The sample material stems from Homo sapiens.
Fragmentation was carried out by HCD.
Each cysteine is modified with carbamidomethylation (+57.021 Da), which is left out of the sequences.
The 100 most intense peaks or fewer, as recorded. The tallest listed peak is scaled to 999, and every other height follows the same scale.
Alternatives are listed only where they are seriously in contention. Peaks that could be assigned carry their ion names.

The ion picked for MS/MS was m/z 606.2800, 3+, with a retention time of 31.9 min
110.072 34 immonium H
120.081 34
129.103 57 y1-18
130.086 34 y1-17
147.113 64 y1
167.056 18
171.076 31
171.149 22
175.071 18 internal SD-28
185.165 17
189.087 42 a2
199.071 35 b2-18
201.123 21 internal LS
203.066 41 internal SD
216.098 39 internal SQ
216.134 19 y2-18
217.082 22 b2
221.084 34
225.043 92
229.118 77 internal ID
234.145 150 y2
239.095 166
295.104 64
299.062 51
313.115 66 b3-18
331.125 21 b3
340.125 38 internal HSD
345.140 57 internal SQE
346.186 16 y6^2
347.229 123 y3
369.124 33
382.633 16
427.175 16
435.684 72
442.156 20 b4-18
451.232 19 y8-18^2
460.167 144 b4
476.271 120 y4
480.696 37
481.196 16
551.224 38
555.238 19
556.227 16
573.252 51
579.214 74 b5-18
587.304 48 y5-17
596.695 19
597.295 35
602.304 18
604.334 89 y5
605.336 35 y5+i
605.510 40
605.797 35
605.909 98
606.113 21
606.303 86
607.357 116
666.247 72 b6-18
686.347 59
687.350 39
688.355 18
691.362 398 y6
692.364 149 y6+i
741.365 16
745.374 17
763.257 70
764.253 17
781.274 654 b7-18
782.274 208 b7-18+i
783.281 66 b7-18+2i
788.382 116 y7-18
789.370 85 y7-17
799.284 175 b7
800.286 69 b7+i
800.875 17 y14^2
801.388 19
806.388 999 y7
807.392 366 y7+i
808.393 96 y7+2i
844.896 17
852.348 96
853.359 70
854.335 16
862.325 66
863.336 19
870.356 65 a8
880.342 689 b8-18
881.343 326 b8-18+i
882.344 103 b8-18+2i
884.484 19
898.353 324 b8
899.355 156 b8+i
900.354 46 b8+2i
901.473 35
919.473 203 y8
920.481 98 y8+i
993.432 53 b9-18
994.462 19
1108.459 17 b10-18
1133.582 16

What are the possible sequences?
ESNEHSDVIDSQELSK
ID confidence: 0.99

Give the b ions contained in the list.
b2, b3, b4, b7 and b8.

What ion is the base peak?
At m/z 806.388 the ion is y7, which denotes the last 7 residues (DSQELSK), charge 1+.